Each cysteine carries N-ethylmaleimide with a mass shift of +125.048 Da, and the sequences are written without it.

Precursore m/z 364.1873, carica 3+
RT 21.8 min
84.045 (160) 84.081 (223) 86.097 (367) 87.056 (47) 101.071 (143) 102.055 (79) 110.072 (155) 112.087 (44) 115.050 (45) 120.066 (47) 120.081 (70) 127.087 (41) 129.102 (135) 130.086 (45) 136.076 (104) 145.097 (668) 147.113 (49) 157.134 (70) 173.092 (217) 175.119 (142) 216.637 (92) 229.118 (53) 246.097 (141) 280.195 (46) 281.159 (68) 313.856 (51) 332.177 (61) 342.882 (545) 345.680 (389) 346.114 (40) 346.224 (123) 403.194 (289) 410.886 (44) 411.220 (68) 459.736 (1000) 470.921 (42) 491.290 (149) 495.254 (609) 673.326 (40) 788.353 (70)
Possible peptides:
  TALDEETRR (near certain)
Modified residues: none
Calculated mass: 1089.5415 Da
Precursor error: -1.3 ppm
Backbone bonds with an ion: 7 of 8
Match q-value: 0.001
Protein's organism: Caenorhabditis elegans
Annotated peaks:
84.045 (160)[Imm-E-H2O] 84.081 (223)[none] 86.097 (367)[Imm-L/I] 87.056 (47)[none] 101.071 (143)[none] 102.055 (79)[Imm-E] 110.072 (155)[none] 112.087 (44)[Imm-R-NH3] 115.050 (45)[none] 120.066 (47)[none] 120.081 (70)[none] 127.087 (41)[none] 129.102 (135)[none] 130.086 (45)[none] 136.076 (104)[none] 145.097 (668)[a2] 147.113 (49)[none] 157.134 (70)[none] 173.092 (217)[b2] 175.119 (142)[y1] 216.637 (92)[y3 2+] 229.118 (53)[int. LD] 246.097 (141)[none] 280.195 (46)[none] 281.159 (68)[y4 2+] 313.856 (51)[none] 332.177 (61)[none] 342.882 (545)[none] 345.680 (389)[y5 2+] 346.114 (40)[none] 346.224 (123)[none] 403.194 (289)[y6 2+] 410.886 (44)[none] 411.220 (68)[none] 459.736 (1000)[y7 2+] 470.921 (42)[none] 491.290 (149)[none] 495.254 (609)[y8 2+] 673.326 (40)[y5-NH3] 788.353 (70)[y6-NH3]

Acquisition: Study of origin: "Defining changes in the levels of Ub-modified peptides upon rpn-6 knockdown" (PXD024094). The material is from Caenorhabditis elegans. Experimental condition: material: whole worms; genotype: wild type; time: day 5 of adulthood; extract: diGly (K-ε-GG) peptide enrichment; treatment: vector RNAi (control). For digestion, trypsin was used. Which instrument and fragmentation? Q Exactive HF and HCD.